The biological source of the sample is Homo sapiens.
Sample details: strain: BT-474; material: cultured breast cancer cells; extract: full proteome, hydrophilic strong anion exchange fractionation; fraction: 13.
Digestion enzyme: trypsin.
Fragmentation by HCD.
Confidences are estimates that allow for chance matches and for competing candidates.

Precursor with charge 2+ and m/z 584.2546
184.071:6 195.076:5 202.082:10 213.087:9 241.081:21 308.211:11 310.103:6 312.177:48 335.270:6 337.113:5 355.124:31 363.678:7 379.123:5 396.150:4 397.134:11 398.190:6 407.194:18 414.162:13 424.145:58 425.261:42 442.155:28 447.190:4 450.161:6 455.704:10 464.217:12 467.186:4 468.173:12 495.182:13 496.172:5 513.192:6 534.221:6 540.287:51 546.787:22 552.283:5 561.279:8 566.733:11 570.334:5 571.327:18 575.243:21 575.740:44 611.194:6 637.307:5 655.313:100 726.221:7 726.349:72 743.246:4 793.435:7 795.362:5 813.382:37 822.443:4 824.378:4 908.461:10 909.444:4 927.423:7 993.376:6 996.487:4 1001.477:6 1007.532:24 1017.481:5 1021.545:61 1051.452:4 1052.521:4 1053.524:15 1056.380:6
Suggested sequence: (pyro)-QENSADDLHR 99%
Calculated monoisotopic mass: 1166.4952 Da
Precursor mass error: -0.5 ppm
Cleavages seen: 7 of 9
Source protein: Protein DOP1B (DOP1B, Q9Y3R5)
Species: Homo sapiens
Precursor neutral mass: 1166.495 Da
Residues the ladder does not order: Q1-E2, H9-R10
Annotation: 312.177 (y2); 425.261 (y3); 540.287 (y4); 655.313 (y5); 726.349 (y6); 363.678 (y6 2+); 813.382 (y7); 407.194 (y7 2+); 927.423 (y8); 464.217 (y8 2+); 241.081 (b2); 355.124 (b3); 442.155 (b4); 513.192 (b5); 743.246 (b7); 637.307 (y5-H2O); 398.190 (y7-H2O 2+); 455.704 (y8-NH3 2+); 337.113 (b3-H2O); 424.145 (b4-H2O); 495.182 (b5-H2O); 611.194 (b6-NH3); 726.221 (b7-NH3); 213.087 (a2); 414.162 (a4); 575.243 (p-H2O 2+); 575.740 (p-NH3 2+); 184.071 (NS-H2O internal); 202.082 (NS internal)